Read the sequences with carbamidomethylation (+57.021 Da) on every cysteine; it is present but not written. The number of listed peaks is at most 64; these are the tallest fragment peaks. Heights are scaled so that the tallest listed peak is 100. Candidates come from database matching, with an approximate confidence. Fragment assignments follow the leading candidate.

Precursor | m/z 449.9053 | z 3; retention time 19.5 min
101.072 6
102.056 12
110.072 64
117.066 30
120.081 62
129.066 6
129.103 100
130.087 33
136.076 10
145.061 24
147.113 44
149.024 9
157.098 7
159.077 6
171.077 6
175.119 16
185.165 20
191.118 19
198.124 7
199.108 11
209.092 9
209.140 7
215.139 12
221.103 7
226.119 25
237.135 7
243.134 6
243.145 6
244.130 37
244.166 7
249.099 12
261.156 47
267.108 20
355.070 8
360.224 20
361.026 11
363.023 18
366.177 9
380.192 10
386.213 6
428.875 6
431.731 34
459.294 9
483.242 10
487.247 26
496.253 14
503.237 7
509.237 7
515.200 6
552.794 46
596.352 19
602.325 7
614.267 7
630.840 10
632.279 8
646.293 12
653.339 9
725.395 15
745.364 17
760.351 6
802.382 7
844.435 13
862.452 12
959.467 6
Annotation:
ion	m/z
imm. E	102.056
imm. H	110.072
a2	117.066
y1-H2O	129.103
y1-NH3	130.087
b2	145.061
y1	147.113
GV internal	157.098
HV-CO internal	209.140
IE-CO internal	215.139
b3-H2O	226.119
HV internal	237.135
IE internal	243.134
y2-H2O	243.145
b3	244.130
EH-H2O internal	249.099
y2	261.156
EH internal	267.108
y3	360.224
EHV internal	366.177
IEH internal	380.192
y7++	431.731
y4	459.294
y8-H2O++	487.247
y8++	496.253
HEHV internal	503.237
IEHE internal	509.237
y9++	552.794
y5	596.352
y10++	602.325
y11++	630.840
y6	725.395
y7	862.452
Suggested sequence: SGVIEHEHVVNK
Estimated confidence: secure
Modified residues: none
Error: -0.1 ppm
Intensity explained: 68%
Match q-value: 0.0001
Protein match: DAB adaptor protein 2 (DAB2, A0A671XHX1)
Taxon: Sparus aurata
Measured neutral mass: 1346.694 Da
Order taken from the database: none

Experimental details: Organism: Sparus aurata. The sample: material: liver; trial: overcrowding; time: 54 days. The proteins were cleaved with trypsin. Which instrument? Q Exactive.